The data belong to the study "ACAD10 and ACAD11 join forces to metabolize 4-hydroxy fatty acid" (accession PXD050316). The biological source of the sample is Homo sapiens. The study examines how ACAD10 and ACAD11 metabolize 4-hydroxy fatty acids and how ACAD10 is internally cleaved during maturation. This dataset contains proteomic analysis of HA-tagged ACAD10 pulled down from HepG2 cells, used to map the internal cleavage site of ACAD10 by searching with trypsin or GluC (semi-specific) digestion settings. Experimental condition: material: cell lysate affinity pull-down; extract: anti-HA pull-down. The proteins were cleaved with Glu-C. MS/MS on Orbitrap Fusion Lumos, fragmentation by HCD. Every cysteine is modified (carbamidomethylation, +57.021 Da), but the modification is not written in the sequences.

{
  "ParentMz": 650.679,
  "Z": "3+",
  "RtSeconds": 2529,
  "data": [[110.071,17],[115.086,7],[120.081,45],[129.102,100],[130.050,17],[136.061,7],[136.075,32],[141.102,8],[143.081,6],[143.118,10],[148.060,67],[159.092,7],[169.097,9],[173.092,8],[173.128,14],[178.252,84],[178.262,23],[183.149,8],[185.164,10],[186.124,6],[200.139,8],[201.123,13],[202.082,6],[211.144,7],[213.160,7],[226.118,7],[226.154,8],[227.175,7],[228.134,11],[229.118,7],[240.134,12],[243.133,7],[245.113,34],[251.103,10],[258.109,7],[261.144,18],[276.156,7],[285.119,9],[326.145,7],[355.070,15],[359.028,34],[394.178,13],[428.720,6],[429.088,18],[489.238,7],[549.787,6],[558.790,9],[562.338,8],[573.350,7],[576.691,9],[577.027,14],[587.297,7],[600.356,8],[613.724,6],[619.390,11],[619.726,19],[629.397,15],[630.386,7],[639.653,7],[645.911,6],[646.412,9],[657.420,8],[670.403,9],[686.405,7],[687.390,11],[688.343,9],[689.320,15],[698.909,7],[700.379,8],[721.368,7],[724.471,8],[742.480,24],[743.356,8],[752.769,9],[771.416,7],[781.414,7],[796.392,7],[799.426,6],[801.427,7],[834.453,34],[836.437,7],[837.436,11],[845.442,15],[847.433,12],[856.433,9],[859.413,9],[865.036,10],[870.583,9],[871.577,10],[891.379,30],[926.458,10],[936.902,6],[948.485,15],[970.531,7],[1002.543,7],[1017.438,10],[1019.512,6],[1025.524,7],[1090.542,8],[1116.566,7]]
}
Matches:
1. MKLNISFPATGCQKLIE (99%)
Molecular formula: C86H144N22O25S2; Theoretical neutral mass: 1949.0114 Da; Backbone bonds with an ion: 9 of 16; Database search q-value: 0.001; From protein: Small ribosomal subunit protein eS6 (RPS6, P62753); Residues: 1-17; Observed mass: 1949.015 Da; Order not shown by the fragments: M1-I5, G11-C12, Q13-L15
Peaks accounted for:
- imm F, 120.081
- y1-H2O, 130.050
- y1, 148.060
- y2-H2O, 243.133
- y2, 261.144
- y10-H2O^2, 549.787
- y10^2, 558.790
- b5, 600.356
- y5, 630.386
- b6, 687.390
- b7, 834.453
- b15-H2O^2, 836.437
- y15-NH3^2, 837.436
- b15^2, 845.442
- y7, 847.433
- y8, 948.485
- b9, 1002.543
- y9, 1019.512
- y10, 1116.566